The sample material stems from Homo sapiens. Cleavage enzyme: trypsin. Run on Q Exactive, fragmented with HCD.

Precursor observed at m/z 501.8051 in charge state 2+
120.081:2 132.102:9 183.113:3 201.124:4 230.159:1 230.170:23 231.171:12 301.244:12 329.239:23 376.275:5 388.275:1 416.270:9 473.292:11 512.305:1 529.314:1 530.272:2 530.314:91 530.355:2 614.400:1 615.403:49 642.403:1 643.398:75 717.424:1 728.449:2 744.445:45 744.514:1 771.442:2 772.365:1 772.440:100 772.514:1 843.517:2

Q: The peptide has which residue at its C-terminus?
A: Leucine or isoleucine, symbol L/I.

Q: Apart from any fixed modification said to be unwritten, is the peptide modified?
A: Yes. Reportable: a TMT 6/10/11-plex tag on the N-terminus.

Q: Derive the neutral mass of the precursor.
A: 1001.596 Da, which is the difference m/z − 1.00728 multiplied by 2.

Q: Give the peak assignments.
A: 132.102 = y1, 231.171 = y2, 329.239 = b1, 416.270 = b2, 473.292 = b3, 530.314 = b4, 643.398 = b5, 772.440 = b6, 512.305 = b4-H2O, 301.244 = a1, 388.275 = a2, 615.403 = a5, 744.445 = a6, 230.170 = whole tag

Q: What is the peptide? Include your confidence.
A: [TMT6plex]-VSGGLEVL 99%

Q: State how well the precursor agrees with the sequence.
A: By calculation the m/z is 501.8053, which means an error of -0.4 ppm.

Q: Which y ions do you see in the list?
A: y1 and y2.

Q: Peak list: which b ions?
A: b1, b2, b3, b4, b5 and b6.